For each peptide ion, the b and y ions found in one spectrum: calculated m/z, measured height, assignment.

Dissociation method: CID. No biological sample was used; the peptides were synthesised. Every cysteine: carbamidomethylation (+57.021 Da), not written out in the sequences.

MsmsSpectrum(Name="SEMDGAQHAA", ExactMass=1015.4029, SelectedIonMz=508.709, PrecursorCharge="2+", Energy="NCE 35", mz=[217.082,249.127,277.638,298.151,335.151,348.122,400.671,426.210,428.666,463.149,464.185,465.193,497.247,520.171,554.268,591.208,669.295,719.266,800.336,856.325], intensity=[72,1,1,18,2,15,54,33,20,27,41,22,21,4,50,10,66,7,100,6], ion=["b2","y5(2+)","y6(2+)","y3","y7(2+)","b3","y8(2+)","y4","b8(2+)","b4","b9(2+)","y9(2+)","y5","b5","y6","b6","y7","b7","y8","b8"])

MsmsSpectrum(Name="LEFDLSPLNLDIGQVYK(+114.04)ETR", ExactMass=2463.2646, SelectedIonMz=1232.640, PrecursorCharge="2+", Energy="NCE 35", mz=[405.209,505.229,618.313,647.347,705.345,718.381,775.402,802.398,810.410,880.471,909.479,915.482,923.987,980.529,1029.525,1030.539,1037.537,1094.559,1111.576,1142.609,1145.584,1176.098,1207.643,1257.636,1322.670,1370.720,1427.742,1435.754,1549.797,1555.800,1654.869,1662.881,1759.934,1817.932,1846.966,1960.050], intensity=[6,5,4,16,11,2,3,3,43,20,23,11,15,20,6,3,18,90,10,16,1,17,49,8,63,9,2,28,28,4,6,4,100,2,24,2], ion=["y3","b4","b5","y4","b6","y11(2+)","y12(2+)","b7","y5","y14(2+)","y6","b8","y15(2+)","y16(2+)","b9","b17(2+)","y7","y8","y18(2+)","b10","b19(2+)","y19(2+)","y9","b11","y10","b12","b13","y11","y12","b14","b15","y13","y14","b16","y15","y16"])

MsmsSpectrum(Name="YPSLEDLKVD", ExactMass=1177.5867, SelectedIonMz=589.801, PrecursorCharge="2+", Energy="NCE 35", mz=[233.113,261.123,348.155,359.685,361.208,416.227,459.743,461.239,473.748,474.292,508.269,523.282,705.309,718.362,818.393,831.446,918.478,946.488,1015.531,1045.556], intensity=[37,31,9,3,16,2,6,8,19,48,100,76,44,35,23,14,52,53,9,4], ion=["y2","b2","b3","y6(2+)","y3","y7(2+)","y8(2+)","b4","b8(2+)","y4","y9(2+)","b9(2+)","b6","y6","b7","y7","y8","b8","y9","b9"])